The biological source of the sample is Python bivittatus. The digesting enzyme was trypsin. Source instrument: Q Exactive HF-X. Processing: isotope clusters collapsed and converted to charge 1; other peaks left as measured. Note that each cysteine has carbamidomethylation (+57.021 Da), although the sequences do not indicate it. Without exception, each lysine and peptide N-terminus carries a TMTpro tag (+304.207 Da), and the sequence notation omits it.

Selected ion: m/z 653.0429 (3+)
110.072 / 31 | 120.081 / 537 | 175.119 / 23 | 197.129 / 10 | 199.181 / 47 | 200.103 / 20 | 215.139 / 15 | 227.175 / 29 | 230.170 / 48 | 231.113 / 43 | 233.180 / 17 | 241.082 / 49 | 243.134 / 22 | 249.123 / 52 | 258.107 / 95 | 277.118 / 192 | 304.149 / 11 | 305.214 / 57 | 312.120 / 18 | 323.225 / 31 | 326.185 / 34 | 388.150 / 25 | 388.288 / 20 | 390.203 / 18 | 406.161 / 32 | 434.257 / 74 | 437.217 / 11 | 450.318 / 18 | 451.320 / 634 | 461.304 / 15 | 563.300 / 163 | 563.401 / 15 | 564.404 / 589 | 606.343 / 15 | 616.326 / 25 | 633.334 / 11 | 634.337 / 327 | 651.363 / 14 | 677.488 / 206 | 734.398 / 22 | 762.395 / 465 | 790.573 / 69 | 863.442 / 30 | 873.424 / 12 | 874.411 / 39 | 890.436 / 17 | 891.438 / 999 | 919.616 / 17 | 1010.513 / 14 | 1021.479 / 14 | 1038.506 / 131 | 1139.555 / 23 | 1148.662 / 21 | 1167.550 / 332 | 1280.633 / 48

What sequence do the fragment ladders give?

For the precursor at m/z 653.0429 in charge state 3+, the neutral mass is 1956.107 Da.

The y series goes from the C-terminus, and its starting value is water plus a proton (19.018):
y1 451.320: +432.302 = K(+304.21)
y2 564.404: +113.084 = L/I
y3 677.488: +113.084 = L/I
y4 790.573: +113.085 = L/I
y5 919.616: +129.043 = E
MH+ exceeds the last y ion by 1037.50, corresponding to a gap, not read here

We read the b series from the N-terminus, starting from a proton (1.007):
b1 434.257: +433.250 = E with the terminal +304.21
b2 563.300: +129.043 = E
b3 634.337: +71.037 = A
b4 762.395: +128.058 = Q
b5 891.438: +129.043 = E
b6 1038.506: +147.068 = F
b7 1167.550: +129.044 = E
b8 1280.633: +113.083 = L/I
Spacing between the final b ion and MH+ minus water: 658.47 = a gap, not read here

EEAQEFELLIK is the matched peptide, and its calculated mass is 1956.106 Da. Caveat: nothing in these steps tells L from I.

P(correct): 0.99
Fragment matches: 891.438 -> b5+ | 451.320 -> y1+ | 564.404 -> y2+ | 120.081 -> imm F | 762.395 -> b4+ | 1167.550 -> b7+ | 634.337 -> b3+ | 677.488 -> y3+ | 277.118 -> int(EF) | 563.300 -> b2+ | 1038.506 -> b6+ | 258.107 -> int(QE) | 434.257 -> b1+ | 790.573 -> y4+ | 305.214 -> cleaved tag | 249.123 -> int(EF-CO) | 1280.633 -> b8+ | 199.181 -> int(LL-CO) | 874.411 -> b5-NH3+ | 406.161 -> int(EFE) | 863.442 -> a5+ | 227.175 -> int(LL) | 388.150 -> int(EFE-H2O) | 616.326 -> b3-H2O+ | 1139.555 -> a7+ | 243.134 -> int(EL) | 734.398 -> a4+ | 200.103 -> int(AQ) | 390.203 -> int(FEL) | 919.616 -> y5+ | 606.343 -> a3+ | 215.139 -> int(EL-CO) | 1021.479 -> b6-NH3+ | 1010.513 -> a6+ | 873.424 -> b5-H2O+